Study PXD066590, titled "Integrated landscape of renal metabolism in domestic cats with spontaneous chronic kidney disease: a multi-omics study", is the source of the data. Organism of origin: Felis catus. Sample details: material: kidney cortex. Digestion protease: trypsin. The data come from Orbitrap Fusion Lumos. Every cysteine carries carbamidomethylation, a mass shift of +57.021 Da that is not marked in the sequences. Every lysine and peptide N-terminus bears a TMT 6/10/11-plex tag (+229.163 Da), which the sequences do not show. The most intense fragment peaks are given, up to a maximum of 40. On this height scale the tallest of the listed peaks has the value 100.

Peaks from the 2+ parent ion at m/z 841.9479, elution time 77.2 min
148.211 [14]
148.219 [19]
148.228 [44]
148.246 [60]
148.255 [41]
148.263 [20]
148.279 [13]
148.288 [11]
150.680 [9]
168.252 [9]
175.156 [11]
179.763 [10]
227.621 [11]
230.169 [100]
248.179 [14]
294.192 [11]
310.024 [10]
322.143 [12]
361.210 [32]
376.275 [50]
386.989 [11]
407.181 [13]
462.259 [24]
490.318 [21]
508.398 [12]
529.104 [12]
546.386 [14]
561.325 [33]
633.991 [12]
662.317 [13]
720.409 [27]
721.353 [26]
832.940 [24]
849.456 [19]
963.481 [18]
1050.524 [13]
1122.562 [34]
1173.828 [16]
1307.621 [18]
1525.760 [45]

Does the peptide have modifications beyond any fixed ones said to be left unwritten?
No, none to report.

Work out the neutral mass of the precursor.
Neutral mass: 1681.881 Da; formula: (m/z − 1.00728) × 2.

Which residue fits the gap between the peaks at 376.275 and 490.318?
With a residue mass of 114.043, asparagine (N) matches the gap of 114.043.

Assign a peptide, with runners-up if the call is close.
{"MTVCLETENK": "99%"}

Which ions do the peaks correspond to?
tag ion 230.169
b1 361.210
y1 376.275
b2 462.259
y2 490.318
b3 561.325
y4 720.409
b4 721.353
precursor-H2O++ 832.940
y5 849.456
b6 963.481
y7 1122.562
b9 1307.621

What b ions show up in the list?
b1, b2, b3, b4, b6 and b9.